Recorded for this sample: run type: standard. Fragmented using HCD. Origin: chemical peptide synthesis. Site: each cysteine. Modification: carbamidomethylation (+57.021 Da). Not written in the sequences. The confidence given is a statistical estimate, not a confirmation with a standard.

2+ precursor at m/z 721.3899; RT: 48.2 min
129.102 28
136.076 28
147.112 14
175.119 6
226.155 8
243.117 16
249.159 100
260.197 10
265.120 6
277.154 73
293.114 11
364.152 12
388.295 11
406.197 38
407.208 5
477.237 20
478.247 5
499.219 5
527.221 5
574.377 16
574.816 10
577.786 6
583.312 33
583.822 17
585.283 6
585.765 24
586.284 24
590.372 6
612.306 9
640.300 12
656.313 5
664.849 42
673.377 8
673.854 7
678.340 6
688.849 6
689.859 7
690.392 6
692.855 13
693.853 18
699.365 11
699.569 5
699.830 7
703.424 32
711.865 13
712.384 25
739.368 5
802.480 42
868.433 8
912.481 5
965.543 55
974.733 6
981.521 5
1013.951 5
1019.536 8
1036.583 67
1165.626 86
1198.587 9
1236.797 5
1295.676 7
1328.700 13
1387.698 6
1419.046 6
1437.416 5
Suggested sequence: LYEAYVEWKLK (secure)
PTMs: none | Calculated monoisotopic mass: 1440.7653 Da | Precursor mass error: -0.0 ppm | Bond coverage: 10 of 10 | Neutral mass: 1440.765 Da | Order not shown by the fragments: none
Interpreted peaks:
249.159: a2
1165.626: y9
277.154: b2
1036.583: y8
965.543: y7
664.849: y10 2+
802.480: y6
406.197: b3
583.312: y9 2+
703.424: y5
136.076: imm. Y
129.102: y1-H2O
712.384: p-H2O 2+
477.237: b4
574.377: y4
147.112: y1
1328.700: y10
640.300: b5
364.152: YEA internal
388.295: y3
293.114: YE internal
260.197: y2
612.306: a5
1019.536: y8-NH3
1295.676: b10
265.120: YE-CO internal
739.368: b6